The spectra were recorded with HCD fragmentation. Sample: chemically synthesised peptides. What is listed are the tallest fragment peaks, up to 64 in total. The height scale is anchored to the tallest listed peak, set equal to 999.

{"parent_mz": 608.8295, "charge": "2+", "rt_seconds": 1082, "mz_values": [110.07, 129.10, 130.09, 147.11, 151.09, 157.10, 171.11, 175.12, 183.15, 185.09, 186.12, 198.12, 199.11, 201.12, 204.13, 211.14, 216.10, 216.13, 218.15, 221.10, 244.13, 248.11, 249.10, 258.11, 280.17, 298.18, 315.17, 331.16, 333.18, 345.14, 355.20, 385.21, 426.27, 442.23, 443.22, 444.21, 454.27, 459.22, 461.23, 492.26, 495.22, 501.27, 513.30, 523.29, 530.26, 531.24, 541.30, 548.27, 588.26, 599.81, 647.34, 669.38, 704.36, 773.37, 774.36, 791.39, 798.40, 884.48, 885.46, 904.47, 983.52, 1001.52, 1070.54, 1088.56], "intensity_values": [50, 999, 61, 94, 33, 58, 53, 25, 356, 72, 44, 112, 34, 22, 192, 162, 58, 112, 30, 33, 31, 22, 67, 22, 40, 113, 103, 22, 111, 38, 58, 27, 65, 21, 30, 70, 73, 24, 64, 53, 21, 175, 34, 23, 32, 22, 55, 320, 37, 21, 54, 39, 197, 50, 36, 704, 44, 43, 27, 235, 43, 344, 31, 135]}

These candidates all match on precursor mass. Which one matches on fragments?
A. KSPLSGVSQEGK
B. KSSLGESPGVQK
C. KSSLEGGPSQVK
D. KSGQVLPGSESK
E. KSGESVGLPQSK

Best fit: A

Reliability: firm
Ion assignments: 129.10 = y(1)-H2O+, 130.09 = y(1)-NH3+, 147.11 = y(1)+, 157.10 = internal GV, 183.15 = internal PL-CO, 185.09 = internal SP, 186.12 = y(2)-H2O+, 198.12 = b(2)-H2O+, 199.11 = b(2)-NH3+, 201.12 = internal LS, 204.13 = y(2)+, 211.14 = internal PL, 216.10 = internal SQ, 216.13 = b(2)+, 244.13 = internal SGV, 258.11 = internal QE, 280.17 = internal SPL-H2O, 298.18 = internal SPL, 315.17 = y(3)-H2O+, 331.16 = internal SGVS, 333.18 = y(3)+, 345.14 = internal SQE, 355.20 = internal PLSG, 385.21 = internal SPLS, 426.27 = b(4)+, 443.22 = y(4)-H2O+, 444.21 = y(4)-NH3+, 454.27 = internal PLSGV, 461.23 = y(4)+, 492.26 = y(10)-H2O++, 501.27 = y(10)++, 513.30 = b(5)+, 530.26 = y(5)-H2O+, 531.24 = y(5)-NH3+, 541.30 = internal PLSGVS, 548.27 = y(5)+, 647.34 = y(6)+, 704.36 = y(7)+, 773.37 = y(8)-H2O+, 774.36 = y(8)-NH3+, 791.39 = y(8)+, 884.48 = b(9)+, 904.47 = y(9)+, 983.52 = y(10)-H2O+, 1001.52 = y(10)+, 1070.54 = b(11)+, 1088.56 = y(11)+